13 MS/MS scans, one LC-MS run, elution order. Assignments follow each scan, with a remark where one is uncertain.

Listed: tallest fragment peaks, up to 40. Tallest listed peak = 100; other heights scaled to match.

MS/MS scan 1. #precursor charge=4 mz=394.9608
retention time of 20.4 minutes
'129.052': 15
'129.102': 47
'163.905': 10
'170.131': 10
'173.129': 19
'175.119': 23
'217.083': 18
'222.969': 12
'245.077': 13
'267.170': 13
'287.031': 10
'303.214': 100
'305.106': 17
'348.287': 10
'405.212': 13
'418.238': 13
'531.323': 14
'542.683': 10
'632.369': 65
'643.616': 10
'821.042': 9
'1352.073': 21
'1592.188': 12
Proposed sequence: SKDGIDESLTLDKR, probability 0.90
Protein match: Aminopeptidase (SMACR_00380, A0A8S8ZP02) | Observed mass: 1575.814 Da | Residues the ladder does not order: S1-L9
Fragment assignments: 175.119 (y1), 303.214 (y2), 418.238 (y3), 531.323 (y4), 632.369 (y5), 217.083 (internal ES), 245.077 (internal DE)

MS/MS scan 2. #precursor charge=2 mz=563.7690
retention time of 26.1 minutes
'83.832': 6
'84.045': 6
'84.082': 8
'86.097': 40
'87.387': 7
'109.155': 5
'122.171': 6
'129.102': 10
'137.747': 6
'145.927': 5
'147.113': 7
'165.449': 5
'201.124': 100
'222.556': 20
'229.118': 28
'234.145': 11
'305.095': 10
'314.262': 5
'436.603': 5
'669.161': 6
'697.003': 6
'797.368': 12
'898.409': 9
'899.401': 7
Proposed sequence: DLTSLM(ox)TDSK, probability 0.90
Protein match: Catalase-peroxidase (katG, A0A8S8ZXI8) | Observed mass: 1125.523 Da | Residues the ladder does not order: D1-L2, S4-D8
Fragment assignments: 147.113 (y1), 234.145 (y2), 797.368 (y7), 898.409 (y8), 229.118 (b2), 129.102 (y1-H2O), 201.124 (a2), 84.082 (imm K-NH3), 86.097 (imm L/I)

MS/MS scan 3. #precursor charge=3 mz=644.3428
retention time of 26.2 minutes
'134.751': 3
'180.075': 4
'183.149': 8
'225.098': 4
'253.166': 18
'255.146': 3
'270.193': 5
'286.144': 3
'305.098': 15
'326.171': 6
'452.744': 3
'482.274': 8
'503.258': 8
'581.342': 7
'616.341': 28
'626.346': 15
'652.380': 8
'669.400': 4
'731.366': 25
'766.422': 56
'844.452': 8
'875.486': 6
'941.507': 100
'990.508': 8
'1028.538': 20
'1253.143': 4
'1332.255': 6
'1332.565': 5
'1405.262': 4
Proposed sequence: IRPDVANHSPIDLSSGPR, probability 0.99
Protein match: Presequence protease, mitochondrial (SMACR_03968, A0A8S9A362) | Observed mass: 1930.007 Da | Residues the ladder does not order: I1-R2, P3-D4, S14-R18
Fragment assignments: 503.258 (y5), 616.341 (y6), 731.366 (y7), 844.452 (y8), 941.507 (y9), 1028.538 (y10), 270.193 (b2), 482.274 (b4), 581.342 (b5), 652.380 (b6), 766.422 (b7), 990.508 (b9), 255.146 (y2-NH3), 253.166 (b2-NH3), 225.098 (internal HS), 326.171 (internal PID)

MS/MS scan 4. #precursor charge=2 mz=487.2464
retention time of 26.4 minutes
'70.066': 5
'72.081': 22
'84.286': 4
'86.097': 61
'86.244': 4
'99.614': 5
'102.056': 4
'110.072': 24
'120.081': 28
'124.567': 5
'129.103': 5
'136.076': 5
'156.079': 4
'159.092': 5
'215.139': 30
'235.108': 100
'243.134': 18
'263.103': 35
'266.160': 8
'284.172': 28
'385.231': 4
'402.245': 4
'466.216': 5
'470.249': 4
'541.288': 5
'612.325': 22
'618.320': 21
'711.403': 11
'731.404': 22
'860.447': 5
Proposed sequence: DFVAAWHK, probability 0.90
Protein match: Catalase-peroxidase (katG, A0A8S8ZXI8) | Observed mass: 972.478 Da | Residues the ladder does not order: D1-F2, H7-K8
Fragment assignments: 284.172 (y2), 470.249 (y3), 541.288 (y4), 612.325 (y5), 711.403 (y6), 263.103 (b2), 129.103 (y1-H2O), 266.160 (y2-H2O), 235.108 (a2), 466.216 (internal AAWH), 72.081 (imm V), 110.072 (imm H), 120.081 (imm F), 159.092 (imm W)

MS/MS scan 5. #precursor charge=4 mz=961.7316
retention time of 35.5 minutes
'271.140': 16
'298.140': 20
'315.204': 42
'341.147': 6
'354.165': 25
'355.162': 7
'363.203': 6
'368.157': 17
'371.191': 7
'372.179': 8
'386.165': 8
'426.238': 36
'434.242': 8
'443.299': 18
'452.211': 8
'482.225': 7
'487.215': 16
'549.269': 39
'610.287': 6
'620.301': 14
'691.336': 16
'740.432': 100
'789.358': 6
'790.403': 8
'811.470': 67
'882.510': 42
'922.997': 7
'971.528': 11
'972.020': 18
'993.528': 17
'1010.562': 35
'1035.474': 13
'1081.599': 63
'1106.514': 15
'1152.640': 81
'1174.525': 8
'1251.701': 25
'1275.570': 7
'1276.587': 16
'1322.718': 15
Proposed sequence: EIEQQTSGDDTLVGDKDAPPPAADAAVAAQAAPAEKPAK, probability 0.90
Protein match: Uncharacterized protein (SMACR_08289, A0A8S8ZPF2) | Observed mass: 3842.897 Da | Residues the ladder does not order: E1-E3, Q4-A18, P20-A26, P33-E35, P37-K39
Fragment assignments: 315.204 (y3), 443.299 (y4), 740.432 (y7), 811.470 (y8), 882.510 (y9), 1010.562 (y10), 1081.599 (y11), 1152.640 (y12), 1251.701 (y13), 922.997 (y20^2+), 971.528 (y21^2+), 372.179 (b3), 993.528 (y10-NH3), 354.165 (b3-H2O), 482.225 (b4-H2O), 610.287 (b5-H2O), 271.140 (internal AAQ), 298.140 (internal PAE), 355.162 (internal PAAD), 363.203 (internal APPP), 368.157 (internal EQQ-H2O), 371.191 (internal IEQ), 386.165 (internal EQQ), 426.238 (internal PAEK), 434.242 (internal PPPAA), 452.211 (internal PPAAD), 487.215 (internal EQQT), 549.269 (internal PPPAAD)

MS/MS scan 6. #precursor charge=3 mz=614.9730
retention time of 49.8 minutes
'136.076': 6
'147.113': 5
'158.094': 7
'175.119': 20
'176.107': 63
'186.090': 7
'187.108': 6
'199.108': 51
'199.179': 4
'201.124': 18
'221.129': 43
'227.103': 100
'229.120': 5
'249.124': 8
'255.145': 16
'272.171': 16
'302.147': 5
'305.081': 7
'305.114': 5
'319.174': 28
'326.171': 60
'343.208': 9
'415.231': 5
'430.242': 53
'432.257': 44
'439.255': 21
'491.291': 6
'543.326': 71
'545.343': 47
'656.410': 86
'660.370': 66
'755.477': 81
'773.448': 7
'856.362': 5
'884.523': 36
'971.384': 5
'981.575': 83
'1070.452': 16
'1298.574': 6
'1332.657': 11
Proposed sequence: VDLM(ox)DHGTNALDILSGR, probability 0.90
Protein match: dynamin GTPase (SMACR_08468, A0A8S8ZH50) | Observed mass: 1841.897 Da | Residues the ladder does not order: V1-A10, S15-G16
Fragment assignments: 175.119 (y1), 319.174 (y3), 432.257 (y4), 545.343 (y5), 660.370 (y6), 773.448 (y7), 1070.452 (b10), 1298.574 (b12), 158.094 (y1-NH3), 302.147 (y3-NH3), 415.231 (y4-NH3), 187.108 (a2)

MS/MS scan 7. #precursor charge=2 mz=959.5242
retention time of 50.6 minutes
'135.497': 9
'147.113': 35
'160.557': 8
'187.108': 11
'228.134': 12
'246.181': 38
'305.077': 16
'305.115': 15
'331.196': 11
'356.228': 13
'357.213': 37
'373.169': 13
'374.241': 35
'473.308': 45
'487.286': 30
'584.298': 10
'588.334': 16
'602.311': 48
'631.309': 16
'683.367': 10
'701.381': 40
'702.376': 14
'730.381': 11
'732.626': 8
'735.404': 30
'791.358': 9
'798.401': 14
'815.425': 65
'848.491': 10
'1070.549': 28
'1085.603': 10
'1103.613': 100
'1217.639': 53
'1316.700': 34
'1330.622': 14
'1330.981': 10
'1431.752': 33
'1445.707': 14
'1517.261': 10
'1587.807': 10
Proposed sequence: KTTGVDVNPSALFDVQVK, probability 0.99
Protein match: Alpha-1,4 glucan phosphorylase (SMACR_09126, A0A8S8ZGG3) | Observed mass: 1917.034 Da | Residues the ladder does not order: K1-T3, G4-V5, P9-A11
Fragment assignments: 147.113 (y1), 246.181 (y2), 374.241 (y3), 473.308 (y4), 588.334 (y5), 735.404 (y6), 848.491 (y7), 1103.613 (y10), 1217.639 (y11), 1316.700 (y12), 1431.752 (y13), 1587.807 (y15), 331.196 (b3), 487.286 (b5), 602.311 (b6), 701.381 (b7), 815.425 (b8), 1070.549 (b11), 1445.707 (b14), 356.228 (y3-H2O), 357.213 (y3-NH3), 1085.603 (y10-H2O), 584.298 (b6-H2O), 683.367 (b7-H2O), 798.401 (b8-NH3), 228.134 (internal VQ), 373.169 (internal TGVD), 631.309 (internal PSALFD)

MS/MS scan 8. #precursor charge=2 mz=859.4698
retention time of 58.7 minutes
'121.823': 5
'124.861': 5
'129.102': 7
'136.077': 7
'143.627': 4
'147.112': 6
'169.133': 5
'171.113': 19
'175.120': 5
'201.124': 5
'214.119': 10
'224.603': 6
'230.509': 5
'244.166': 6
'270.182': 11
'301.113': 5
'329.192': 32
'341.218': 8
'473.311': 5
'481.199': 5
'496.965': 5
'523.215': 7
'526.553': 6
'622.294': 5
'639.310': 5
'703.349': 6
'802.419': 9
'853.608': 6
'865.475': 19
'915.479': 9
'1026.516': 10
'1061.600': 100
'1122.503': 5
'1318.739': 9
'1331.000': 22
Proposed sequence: VNGEGSLPVSAFSNVLK, probability 0.90
Protein match: Coatomer subunit gamma (SMACR_05435, A0A8S8ZPL8) | Observed mass: 1716.925 Da | Residues the ladder does not order: V1-N2, G3-E4, G5-L7, P8-V9, S10-S13, N14-L16
Fragment assignments: 147.112 (y1), 473.311 (y4), 865.475 (y8), 1061.600 (y10), 1318.739 (y13), 214.119 (b2), 129.102 (y1-H2O), 639.310 (b7-H2O), 201.124 (internal SL), 301.113 (internal NGE)

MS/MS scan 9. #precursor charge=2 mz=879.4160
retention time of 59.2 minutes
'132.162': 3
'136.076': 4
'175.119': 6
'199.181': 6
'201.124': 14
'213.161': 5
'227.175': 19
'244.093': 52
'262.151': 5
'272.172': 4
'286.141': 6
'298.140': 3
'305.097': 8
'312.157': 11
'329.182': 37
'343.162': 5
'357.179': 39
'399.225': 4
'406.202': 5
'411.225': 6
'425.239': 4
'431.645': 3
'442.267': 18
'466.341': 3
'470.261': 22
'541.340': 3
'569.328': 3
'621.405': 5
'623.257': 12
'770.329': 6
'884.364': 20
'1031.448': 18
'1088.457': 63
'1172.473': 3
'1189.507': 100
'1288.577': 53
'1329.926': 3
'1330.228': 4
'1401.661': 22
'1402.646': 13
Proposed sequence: AGDILVTGFNFGC(cam)GSSR, probability 0.99
Protein match: Homoaconitase, mitochondrial (SMACR_05116, A0A8S8ZMY5) | Observed mass: 1756.817 Da | Residues the ladder does not order: A1-D3, G12-C13, G14-S15
Fragment assignments: 175.119 (y1), 262.151 (y2), 406.202 (y4), 623.257 (y6), 770.329 (y7), 884.364 (y8), 1031.448 (y9), 1088.457 (y10), 1189.507 (y11), 1288.577 (y12), 1401.661 (y13), 244.093 (b3), 357.179 (b4), 470.261 (b5), 569.328 (b6), 1172.473 (y11-NH3), 329.182 (a4), 442.267 (a5), 199.181 (internal IL-CO), 201.124 (internal VT), 213.161 (internal LV), 227.175 (internal IL), 286.141 (internal GDI), 399.225 (internal GDIL)

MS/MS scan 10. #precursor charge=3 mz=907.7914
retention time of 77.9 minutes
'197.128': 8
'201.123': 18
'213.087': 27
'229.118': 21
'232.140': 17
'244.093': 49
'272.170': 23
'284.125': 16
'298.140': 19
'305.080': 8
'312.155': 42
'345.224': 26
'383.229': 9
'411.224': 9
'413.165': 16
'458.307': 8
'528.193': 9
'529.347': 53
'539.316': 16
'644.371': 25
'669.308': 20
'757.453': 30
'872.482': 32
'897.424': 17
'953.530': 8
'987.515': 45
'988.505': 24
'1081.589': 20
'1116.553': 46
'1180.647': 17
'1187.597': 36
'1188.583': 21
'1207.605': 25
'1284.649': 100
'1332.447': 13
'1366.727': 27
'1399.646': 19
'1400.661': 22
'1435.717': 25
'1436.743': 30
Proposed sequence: DQLDADTGDEPVVWVQFGLQHVPR, probability 0.90
Protein match: Amine oxidase (SMACR_08598, A0A8S8ZVK4) | Observed mass: 2720.352 Da | Residues the ladder does not order: D1-Q2, L3-V13, F17-V22, P23-R24
Fragment assignments: 272.170 (y2), 953.530 (y8), 1081.589 (y9), 1180.647 (y10), 1366.727 (y11), 244.093 (b2), 1116.553 (y20-H2O^2+)

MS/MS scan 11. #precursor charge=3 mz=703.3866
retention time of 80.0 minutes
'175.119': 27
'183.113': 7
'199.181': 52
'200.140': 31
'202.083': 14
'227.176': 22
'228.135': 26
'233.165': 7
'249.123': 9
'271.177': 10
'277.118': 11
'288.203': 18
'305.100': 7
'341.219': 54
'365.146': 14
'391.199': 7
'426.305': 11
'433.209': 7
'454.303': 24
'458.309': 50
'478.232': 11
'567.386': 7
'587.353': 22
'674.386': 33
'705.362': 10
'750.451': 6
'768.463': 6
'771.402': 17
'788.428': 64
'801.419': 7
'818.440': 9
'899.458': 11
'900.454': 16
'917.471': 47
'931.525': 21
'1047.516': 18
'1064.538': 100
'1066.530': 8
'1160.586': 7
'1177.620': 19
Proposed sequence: LINILSNYLFENSEGIIR, probability 0.99
Protein match: Eukaryotic translation initiation factor 3 subunit C (NIP1, A0A8S8ZJD4) | Observed mass: 2107.138 Da | Residues the ladder does not order: S6-N7, G15-I16
Fragment assignments: 175.119 (y1), 288.203 (y2), 458.309 (y4), 587.353 (y5), 674.386 (y6), 788.428 (y7), 917.471 (y8), 1064.538 (y9), 1177.620 (y10), 227.176 (b2), 341.219 (b3), 454.303 (b4), 567.386 (b5), 768.463 (b7), 931.525 (b8), 271.177 (y2-NH3), 771.402 (y7-NH3), 899.458 (y8-H2O), 1047.516 (y9-NH3), 750.451 (b7-H2O), 199.181 (a2), 426.305 (a4), 200.140 (internal IN-CO), 202.083 (internal SN), 228.135 (internal IN), 249.123 (internal FE-CO), 277.118 (internal FE), 365.146 (internal SNY), 391.199 (internal NYL), 478.232 (internal LSNY)

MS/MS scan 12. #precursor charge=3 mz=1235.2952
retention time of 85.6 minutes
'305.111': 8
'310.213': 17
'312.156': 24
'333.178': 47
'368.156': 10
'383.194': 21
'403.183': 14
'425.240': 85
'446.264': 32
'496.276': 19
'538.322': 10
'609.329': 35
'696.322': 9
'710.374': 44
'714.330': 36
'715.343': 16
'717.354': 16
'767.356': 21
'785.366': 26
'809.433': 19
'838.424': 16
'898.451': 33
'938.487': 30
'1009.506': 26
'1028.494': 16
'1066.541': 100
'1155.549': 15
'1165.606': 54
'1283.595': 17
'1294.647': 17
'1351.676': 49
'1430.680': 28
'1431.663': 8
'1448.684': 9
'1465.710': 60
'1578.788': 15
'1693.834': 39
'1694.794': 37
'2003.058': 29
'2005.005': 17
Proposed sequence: SLSDPDVAIEQQFISAPLVDINGEVGAEVTYLGEK, probability 0.99
Protein match: Heat shock protein Hsp88 (SMACR_01721, A0A8S8ZYJ1) | Observed mass: 3702.864 Da | Residues the ladder does not order: S1-D4, P5-V7, E10-Q11, I14-A16, P17-V19, G33-K35
Fragment assignments: 333.178 (y3), 446.264 (y4), 609.329 (y5), 710.374 (y6), 809.433 (y7), 938.487 (y8), 1009.506 (y9), 1066.541 (y10), 1165.606 (y11), 1294.647 (y12), 1351.676 (y13), 1465.710 (y14), 1578.788 (y15), 1693.834 (y16), 2003.058 (y19), 403.183 (b4), 714.330 (b7), 785.366 (b8), 898.451 (b9), 1155.549 (b11), 1283.595 (b12), 1430.680 (b13), 1448.684 (y14-NH3), 838.424 (y16-H2O^2+), 696.322 (b7-H2O), 767.356 (b8-H2O), 310.213 (internal PLV), 312.156 (internal PDV), 383.194 (internal PDVA), 425.240 (internal PLVD), 496.276 (internal PDVAI), 538.322 (internal PLVDI)

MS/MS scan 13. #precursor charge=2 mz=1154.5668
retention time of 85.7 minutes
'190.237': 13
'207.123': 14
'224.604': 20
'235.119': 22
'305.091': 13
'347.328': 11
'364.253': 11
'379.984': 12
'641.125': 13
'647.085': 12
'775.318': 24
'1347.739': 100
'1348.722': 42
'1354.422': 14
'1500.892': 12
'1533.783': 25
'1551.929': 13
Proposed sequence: (pyro)-QEWPHNWPTFINEIISASR, probability 0.60
Observed mass: 2307.119 Da
Fragment assignments: 1347.739 (y12), 1533.783 (y13), 775.318 (b6)

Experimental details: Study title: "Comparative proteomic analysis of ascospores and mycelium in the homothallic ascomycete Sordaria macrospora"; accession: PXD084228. The sample is from Sordaria macrospora. The study compares the proteomes of wild-type Sordaria macrospora sexual spores (ascospores) and vegetative mycelium to understand spore stress resistance. Three biological replicates per stage were analysed by label-free quantitative LC-MS after gel fractionation of each sample. Sample conditions: genotype: wild type; medium: SWG medium. Digestion enzyme: trypsin. Run on Q Exactive HF, fragmented with HCD.